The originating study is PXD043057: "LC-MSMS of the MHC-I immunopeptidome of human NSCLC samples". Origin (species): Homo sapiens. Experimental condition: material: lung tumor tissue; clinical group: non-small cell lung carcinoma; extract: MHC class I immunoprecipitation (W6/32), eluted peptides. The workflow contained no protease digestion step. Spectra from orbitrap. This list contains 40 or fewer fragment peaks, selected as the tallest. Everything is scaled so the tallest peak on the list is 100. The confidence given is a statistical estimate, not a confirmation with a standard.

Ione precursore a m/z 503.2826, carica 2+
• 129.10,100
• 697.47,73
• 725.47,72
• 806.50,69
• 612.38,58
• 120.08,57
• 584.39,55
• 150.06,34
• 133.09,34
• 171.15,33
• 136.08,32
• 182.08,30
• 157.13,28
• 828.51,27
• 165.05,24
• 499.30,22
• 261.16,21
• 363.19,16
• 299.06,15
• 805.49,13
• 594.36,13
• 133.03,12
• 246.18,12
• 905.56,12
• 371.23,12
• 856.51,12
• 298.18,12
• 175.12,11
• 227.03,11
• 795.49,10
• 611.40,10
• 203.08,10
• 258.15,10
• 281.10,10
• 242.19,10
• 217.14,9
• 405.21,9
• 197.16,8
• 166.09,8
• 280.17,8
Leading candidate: IQRTILMM, secure
Mods: none; Chemical formula: C43H80N12O11S2; Monoisotopic mass: 1004.5511 Da; Mass error: -0.4 ppm; Intensity explained: 35%; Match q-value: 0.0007; Source protein: Elongation factor 2 (EEF2, P13639); Protein positions: 447-454; Taxon: Homo sapiens
What each peak is:
- 150.06: y1
- 281.10: y2
- 499.30: b4
- 584.39: a5
- 612.38: b5
- 697.47: a6
- 725.47: b6
- 828.51: a7
- 856.51: b7